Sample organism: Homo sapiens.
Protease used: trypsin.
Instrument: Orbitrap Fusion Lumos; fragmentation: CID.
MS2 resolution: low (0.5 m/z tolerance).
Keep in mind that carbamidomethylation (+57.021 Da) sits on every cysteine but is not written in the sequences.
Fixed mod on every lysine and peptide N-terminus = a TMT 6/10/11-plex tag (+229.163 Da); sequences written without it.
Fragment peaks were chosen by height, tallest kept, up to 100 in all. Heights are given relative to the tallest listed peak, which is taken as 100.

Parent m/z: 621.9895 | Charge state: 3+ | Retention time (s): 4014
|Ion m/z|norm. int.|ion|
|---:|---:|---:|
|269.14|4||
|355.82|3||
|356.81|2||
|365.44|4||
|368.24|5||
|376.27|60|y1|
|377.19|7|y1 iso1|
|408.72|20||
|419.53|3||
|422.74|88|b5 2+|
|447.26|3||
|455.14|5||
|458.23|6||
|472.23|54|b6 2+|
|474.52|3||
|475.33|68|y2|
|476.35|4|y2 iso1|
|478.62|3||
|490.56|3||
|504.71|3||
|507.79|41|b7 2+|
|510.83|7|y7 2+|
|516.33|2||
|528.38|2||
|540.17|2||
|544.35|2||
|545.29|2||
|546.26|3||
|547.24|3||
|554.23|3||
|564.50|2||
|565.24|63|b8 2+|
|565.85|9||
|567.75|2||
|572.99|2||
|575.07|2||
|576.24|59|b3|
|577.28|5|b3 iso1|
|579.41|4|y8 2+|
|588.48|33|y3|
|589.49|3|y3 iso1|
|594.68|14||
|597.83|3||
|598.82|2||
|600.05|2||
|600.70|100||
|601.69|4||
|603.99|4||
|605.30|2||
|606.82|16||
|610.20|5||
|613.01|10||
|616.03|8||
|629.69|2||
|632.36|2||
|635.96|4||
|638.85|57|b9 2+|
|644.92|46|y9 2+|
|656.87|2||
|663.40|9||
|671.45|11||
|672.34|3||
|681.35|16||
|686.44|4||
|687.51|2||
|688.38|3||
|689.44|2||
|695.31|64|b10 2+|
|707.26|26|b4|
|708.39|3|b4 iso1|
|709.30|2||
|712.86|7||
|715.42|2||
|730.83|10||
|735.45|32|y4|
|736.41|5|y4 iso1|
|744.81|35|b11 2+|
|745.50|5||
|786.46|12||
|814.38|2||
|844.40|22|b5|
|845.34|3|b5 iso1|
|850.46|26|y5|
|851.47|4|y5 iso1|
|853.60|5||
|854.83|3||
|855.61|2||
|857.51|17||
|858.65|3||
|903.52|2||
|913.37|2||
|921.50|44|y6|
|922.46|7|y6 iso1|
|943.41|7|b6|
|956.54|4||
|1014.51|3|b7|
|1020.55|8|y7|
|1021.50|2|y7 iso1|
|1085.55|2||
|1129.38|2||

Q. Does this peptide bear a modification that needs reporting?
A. Yes, this peptide has oxidation on M9.

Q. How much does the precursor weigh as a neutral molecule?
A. 1862.947 Da, where the mass equals 3 times (m/z − 1.00728).

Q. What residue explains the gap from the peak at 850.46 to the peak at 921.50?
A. The distance between the peaks is 71.04, which fits the residue mass of alanine (A), 71.04.

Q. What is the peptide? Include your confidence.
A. ACDMHVADM[Oxidation]LVK (prob. 99%)

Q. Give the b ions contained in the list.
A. b3, b4, b5, b6, b7, b8, b9, b10 and b11.

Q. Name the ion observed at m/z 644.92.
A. m/z 644.92 corresponds to y9 2+, i.e. the last 9 residues (MHVADMLVK), charge 2+.